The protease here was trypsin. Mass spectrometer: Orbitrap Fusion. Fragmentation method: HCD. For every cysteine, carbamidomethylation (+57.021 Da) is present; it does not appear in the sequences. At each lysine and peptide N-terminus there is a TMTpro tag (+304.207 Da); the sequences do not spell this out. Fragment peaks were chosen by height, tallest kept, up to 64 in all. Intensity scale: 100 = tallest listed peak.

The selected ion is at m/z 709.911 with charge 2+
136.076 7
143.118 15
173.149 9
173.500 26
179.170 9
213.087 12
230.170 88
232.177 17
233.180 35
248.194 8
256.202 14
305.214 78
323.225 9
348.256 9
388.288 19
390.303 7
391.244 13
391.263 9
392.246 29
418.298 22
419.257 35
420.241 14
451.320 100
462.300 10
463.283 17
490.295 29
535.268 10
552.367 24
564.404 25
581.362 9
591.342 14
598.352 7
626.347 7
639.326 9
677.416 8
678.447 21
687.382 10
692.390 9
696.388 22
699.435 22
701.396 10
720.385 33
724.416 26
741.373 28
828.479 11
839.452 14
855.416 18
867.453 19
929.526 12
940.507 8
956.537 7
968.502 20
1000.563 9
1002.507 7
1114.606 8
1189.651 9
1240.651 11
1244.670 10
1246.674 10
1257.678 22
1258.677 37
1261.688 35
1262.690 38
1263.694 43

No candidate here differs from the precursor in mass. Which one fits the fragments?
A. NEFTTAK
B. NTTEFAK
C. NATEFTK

Option C.

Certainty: 0.99
Fragment ions: 305.21 = tag ion, 391.26 = a1, 419.26 = b1, 451.32 = y1, 462.30 = a2, 490.30 = b2, 552.37 = y2, 591.34 = b3, 692.39 = a4, 699.44 = y3, 701.40 = p-NH3(2+), 720.39 = b4, 828.48 = y4, 867.45 = b5, 929.53 = y5, 940.51 = a6, 968.50 = b6, 1000.56 = y6